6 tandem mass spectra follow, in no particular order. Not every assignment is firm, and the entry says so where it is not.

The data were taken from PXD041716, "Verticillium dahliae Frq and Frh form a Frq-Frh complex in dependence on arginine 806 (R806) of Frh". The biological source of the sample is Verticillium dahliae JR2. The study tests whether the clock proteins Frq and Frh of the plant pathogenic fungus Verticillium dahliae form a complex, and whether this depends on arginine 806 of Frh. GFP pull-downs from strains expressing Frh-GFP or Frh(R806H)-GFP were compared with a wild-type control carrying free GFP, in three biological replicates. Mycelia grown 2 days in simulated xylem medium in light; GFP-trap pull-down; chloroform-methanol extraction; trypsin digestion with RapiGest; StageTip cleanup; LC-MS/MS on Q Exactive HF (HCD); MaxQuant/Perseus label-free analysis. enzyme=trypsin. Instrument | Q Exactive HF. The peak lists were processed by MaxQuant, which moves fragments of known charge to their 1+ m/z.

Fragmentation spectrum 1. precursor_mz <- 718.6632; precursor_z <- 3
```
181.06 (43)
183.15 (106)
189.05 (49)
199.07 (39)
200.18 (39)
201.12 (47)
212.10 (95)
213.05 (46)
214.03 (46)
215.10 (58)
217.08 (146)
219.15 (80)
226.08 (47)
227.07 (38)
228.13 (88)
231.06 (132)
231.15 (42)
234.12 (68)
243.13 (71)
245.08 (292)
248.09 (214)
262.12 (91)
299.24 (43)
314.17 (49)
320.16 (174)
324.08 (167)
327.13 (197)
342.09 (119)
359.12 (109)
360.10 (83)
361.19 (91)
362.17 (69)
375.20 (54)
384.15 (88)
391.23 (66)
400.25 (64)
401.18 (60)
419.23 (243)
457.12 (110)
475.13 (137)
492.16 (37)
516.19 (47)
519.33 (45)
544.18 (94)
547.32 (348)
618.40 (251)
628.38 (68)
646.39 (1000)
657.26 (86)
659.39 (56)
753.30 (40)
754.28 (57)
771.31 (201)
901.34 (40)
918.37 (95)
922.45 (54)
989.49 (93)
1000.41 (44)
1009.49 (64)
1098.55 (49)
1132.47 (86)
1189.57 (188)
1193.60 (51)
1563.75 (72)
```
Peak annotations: 248.09 = y2, 492.16 = y4, 400.25 = b4, 547.32 = b5, 646.39 = b6, 1189.57 = b11, 1563.75 = b14, 231.06 = y2-NH3, 359.12 = y3-H2O, 360.10 = y3-NH3, 475.13 = y4-NH3, 628.38 = b6-H2O, 200.18 = a2, 519.33 = a5, 618.40 = a6, 320.16 = TAF internal, 327.13 = PND internal, 361.19 = NFV internal, 362.17 = FVD internal, 375.20 = LNF internal, 384.15 = PNDG internal, 419.23 = VTAF internal, 544.18 = PNDGC(cam) internal, 657.26 = PNDGC(cam)L internal
Assignment: KVTAFVPNDGC(cam)LNFVDEND
Confidence in the match: 90%
Could also be: n/a
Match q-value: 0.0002

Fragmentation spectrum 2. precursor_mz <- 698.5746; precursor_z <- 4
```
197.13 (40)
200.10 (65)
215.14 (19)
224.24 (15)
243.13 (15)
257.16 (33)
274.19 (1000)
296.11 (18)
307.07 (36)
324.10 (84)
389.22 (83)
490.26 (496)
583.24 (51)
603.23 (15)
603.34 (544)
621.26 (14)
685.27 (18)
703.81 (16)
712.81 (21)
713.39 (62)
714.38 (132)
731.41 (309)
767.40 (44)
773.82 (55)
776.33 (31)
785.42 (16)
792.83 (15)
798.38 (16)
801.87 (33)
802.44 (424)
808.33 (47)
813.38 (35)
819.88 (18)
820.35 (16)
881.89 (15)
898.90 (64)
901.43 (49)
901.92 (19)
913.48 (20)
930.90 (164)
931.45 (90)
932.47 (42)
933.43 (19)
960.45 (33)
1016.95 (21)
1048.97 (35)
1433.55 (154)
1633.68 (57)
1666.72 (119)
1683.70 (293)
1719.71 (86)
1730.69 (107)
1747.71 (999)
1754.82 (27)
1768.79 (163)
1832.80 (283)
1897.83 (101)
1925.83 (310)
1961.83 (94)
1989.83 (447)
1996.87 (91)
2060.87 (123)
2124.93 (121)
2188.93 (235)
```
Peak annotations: 274.19 = y2, 389.22 = y3, 490.26 = y4, 603.34 = y5, 731.41 = y6, 802.44 = y7, 324.10 = b2, 1433.55 = b11, 1633.68 = b13, 1747.71 = b14, 1989.83 = b16, 2060.87 = b17, 2188.93 = b18, 257.16 = y2-NH3, 713.39 = y6-H2O, 714.38 = y6-NH3, 785.42 = y7-NH3, 913.48 = y8-H2O, 1730.69 = b14-NH3, 1996.87 = b17-CH4SO, 296.11 = a2, 197.13 = IT-H2O internal, 200.10 = AQ internal, 215.14 = IT internal, 243.13 = LE internal
Assignment: YC(cam)GQLQM(ox)IQEQISNLEAQITDVR, carrying a potassium ion in place of a proton (+37.956 Da) at an undetermined site
Confidence in the match: 40%
Could also be: n/a

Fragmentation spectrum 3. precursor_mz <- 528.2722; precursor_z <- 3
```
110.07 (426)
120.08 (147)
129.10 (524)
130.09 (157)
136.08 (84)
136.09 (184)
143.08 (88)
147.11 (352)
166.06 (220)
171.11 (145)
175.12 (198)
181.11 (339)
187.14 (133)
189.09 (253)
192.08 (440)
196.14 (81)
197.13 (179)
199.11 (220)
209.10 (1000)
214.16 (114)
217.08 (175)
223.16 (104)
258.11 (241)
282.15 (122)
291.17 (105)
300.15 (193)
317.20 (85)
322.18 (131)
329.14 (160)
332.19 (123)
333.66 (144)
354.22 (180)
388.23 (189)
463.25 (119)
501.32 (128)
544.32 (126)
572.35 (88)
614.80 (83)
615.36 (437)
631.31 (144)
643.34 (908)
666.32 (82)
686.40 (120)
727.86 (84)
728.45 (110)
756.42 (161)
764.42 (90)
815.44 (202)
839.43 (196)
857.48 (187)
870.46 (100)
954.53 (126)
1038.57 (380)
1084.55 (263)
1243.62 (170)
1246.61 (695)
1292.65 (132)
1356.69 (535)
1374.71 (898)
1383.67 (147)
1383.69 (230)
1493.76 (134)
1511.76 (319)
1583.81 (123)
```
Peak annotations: no assignments
Assignment: unknown

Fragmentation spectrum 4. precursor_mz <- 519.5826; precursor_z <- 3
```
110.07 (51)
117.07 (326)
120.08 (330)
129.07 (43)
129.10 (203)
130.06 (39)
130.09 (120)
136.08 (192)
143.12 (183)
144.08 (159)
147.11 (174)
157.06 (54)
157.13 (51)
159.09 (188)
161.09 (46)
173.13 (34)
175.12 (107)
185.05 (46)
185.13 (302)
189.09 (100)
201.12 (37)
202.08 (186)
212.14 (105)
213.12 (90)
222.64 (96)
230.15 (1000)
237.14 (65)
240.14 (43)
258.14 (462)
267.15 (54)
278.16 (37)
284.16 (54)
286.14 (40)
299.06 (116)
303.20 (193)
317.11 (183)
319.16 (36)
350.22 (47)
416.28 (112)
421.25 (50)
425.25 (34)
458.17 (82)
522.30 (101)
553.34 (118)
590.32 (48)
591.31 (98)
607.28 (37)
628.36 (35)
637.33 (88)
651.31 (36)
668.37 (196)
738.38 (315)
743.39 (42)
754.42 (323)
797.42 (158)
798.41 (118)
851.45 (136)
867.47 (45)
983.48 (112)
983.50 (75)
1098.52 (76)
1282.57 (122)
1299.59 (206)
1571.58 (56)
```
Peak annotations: 147.11 = y1, 303.20 = y3, 416.28 = y4, 553.34 = y5, 668.37 = y6, 797.42 = y7, 983.50 = y8, 1098.52 = y9, 1299.59 = y11, 258.14 = b2, 129.10 = y1-H2O, 130.09 = y1-NH3, 1282.57 = y11-NH3, 240.14 = b2-H2O, 117.07 = a1, 230.15 = a2, 173.13 = LS-CO internal, 201.12 = LS internal, 202.08 = SN internal, 317.11 = SND internal, 110.07 = H immonium, 159.09 = W immonium
Assignment: (cam)-SLSNDWEDHLGVK
Confidence in the match: 55%
Could also be: n/a

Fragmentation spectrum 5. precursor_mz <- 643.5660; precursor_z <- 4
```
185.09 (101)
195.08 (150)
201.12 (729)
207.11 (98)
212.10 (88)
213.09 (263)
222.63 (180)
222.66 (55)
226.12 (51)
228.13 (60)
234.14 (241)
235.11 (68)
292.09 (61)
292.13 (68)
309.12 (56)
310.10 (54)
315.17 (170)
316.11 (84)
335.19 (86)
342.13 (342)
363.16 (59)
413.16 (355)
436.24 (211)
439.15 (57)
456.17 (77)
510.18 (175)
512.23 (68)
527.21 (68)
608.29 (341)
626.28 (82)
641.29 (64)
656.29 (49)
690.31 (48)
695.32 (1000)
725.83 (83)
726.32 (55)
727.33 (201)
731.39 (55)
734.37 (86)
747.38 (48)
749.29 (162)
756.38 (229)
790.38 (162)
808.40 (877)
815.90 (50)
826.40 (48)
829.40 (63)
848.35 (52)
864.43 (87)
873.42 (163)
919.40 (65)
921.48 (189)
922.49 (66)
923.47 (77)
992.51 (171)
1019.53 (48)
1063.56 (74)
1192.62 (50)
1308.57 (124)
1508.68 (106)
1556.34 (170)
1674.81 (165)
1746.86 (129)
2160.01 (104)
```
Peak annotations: no assignments
Assignment: no reliable match

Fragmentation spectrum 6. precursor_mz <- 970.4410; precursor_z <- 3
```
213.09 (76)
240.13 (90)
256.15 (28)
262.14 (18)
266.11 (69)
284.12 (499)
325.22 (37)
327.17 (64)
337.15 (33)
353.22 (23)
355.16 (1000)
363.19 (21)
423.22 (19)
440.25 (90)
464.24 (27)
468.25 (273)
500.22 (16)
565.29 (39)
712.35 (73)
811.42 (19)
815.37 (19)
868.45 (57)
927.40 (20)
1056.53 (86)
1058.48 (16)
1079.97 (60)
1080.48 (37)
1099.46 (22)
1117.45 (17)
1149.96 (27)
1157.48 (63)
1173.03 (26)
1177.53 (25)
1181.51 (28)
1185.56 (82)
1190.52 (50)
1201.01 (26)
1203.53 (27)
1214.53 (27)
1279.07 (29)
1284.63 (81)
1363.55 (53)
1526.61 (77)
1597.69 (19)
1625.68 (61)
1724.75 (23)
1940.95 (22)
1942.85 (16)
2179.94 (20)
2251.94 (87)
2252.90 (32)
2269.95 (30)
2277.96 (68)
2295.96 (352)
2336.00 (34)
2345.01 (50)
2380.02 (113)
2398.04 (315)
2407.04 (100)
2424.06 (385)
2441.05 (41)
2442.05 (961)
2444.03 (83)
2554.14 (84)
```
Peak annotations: 262.14 = y2, 363.19 = y3, 464.24 = y4, 712.35 = y6, 811.42 = y7, 868.45 = y8, 1056.53 = y10, 1185.56 = y11, 1284.63 = y12, 1942.85 = y18, 1079.97 = y20^2, 1173.03 = y21^2, 2442.05 = y22, 213.09 = b2, 284.12 = b3, 355.16 = b4, 468.25 = b5, 1363.55 = b13, 1526.61 = b14, 1625.68 = b15, 1724.75 = b16, 2345.01 = b22, 2424.06 = y22-H2O, 266.11 = b3-H2O, 337.15 = b4-H2O, 2179.94 = b21-H2O, 327.17 = a4, 440.25 = a5, 1597.69 = a15, 240.13 = PAA internal, 353.22 = PAAI internal, 500.22 = PWSE internal
Assignment: DPAAIPWSETGAEYVVESTGVFTTTDK, carrying a calcium ion in place of two protons (+37.947 Da) at an undetermined site
Confidence in the match: 90%
Could also be: n/a